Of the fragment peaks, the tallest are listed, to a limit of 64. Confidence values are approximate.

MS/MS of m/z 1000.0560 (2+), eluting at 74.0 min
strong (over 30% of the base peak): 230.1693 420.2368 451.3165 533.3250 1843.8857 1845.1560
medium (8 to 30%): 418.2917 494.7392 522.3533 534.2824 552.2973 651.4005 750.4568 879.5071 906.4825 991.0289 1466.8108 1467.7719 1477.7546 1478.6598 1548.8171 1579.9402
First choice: (tmtpro)-DLPFETLEVEAK(tmtpro)
Confidence in the match: secure
Modifications: a TMTpro tag on the N-terminus and a TMTpro tag on K12
Formula: C79[13C]14H149N15[15N]4O28
Explained intensity: 50%
Bonds covered: 8 of 11
Measured neutral mass: 1998.097 Da
Fragment matches:
y1	451.3165
y2	522.3533
y3	651.4005
y4	750.4568
y5	879.5071
y10	1466.8108
b1	420.2368
b2	533.3250
b5	906.4825
b10	1477.7546
b11	1548.8171

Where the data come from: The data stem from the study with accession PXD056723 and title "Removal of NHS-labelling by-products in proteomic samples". Organisms in this study: Homo sapiens and Bos taurus. The sample: strain: Expi293; material: cell line tryptic peptides; treatment: Tris quench. Proteins were proteolysed with trypsin. Fragmentation was carried out by HCD, with Orbitrap Ascend as the instrument.